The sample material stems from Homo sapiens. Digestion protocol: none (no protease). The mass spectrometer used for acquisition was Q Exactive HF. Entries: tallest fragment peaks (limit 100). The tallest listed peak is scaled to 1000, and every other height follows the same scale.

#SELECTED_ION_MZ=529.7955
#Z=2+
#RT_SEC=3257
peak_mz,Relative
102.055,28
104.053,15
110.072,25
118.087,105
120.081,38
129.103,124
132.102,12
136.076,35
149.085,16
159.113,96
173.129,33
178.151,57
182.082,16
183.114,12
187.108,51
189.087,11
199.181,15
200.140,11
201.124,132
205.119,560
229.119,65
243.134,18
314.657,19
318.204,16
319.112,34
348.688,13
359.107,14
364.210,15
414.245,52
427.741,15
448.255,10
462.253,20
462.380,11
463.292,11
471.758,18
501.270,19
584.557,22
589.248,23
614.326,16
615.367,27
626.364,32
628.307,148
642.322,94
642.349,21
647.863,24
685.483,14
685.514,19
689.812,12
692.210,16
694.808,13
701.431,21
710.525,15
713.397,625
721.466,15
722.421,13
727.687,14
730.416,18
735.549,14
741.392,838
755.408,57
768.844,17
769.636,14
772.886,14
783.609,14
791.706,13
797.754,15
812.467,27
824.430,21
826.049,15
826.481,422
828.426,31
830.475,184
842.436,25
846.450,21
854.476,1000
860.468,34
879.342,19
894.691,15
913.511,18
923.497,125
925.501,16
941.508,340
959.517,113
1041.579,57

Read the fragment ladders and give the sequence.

The precursor at m/z 529.7955, charge 2+, has a neutral mass of 1057.576 Da.

The y-ion series, read from the C-terminus, with a start of 19.018 (water plus a proton):
y1 118.087: +99.069 = V
y2 205.119: +87.032 = S
y3 318.204: +113.085 = L/I
y? 701.431: +383.227 = an unresolved gap
y? 830.475: +129.044 = E
y? 959.517: +129.042 = E
Subtracting the last y ion from MH+: 99.07 = V

b series, N-terminal end first, starting from the mass of a proton (1.007):
b2 229.119: +228.112 = possibly D + L/I, or E + V, or M + P
b? 628.307: +399.188 = an unresolved gap
b? 741.392: +113.085 = L/I
b? 854.476: +113.084 = L/I
b? 941.508: +87.032 = S
End of the b ladder to MH+ - H2O: 99.07 = V

Across the two ladders, b 628.307 to the complement of y 701.431: 270.15 = possibly N + R

Together the steps give VEE[270.15]LLSV, with each open stretch written as its mass. Mass does not tell L from I, so L stands for either.

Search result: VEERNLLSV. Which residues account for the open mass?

Gap 270.15 -> RN (270.144)
Its calculated mass is 1057.577 Da, and the precursor gives 1057.576.

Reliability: confident, 99%
Matched peaks:
118.087	y_1
205.119	y_2
318.204	y_3
701.431	y_6
830.475	y_7
959.517	y_8
229.119	b_2
628.307	b_5
314.657	b_5^2+
741.392	b_6
854.476	b_7
427.741	b_7^2+
941.508	b_8
187.108	y_2-H2O
812.467	y_7-H2O
923.497	b_8-H2O
462.253	b_8-H2O^2+
201.124	a_2
713.397	a_6
826.481	a_7
913.511	a_8
102.055	imm(E)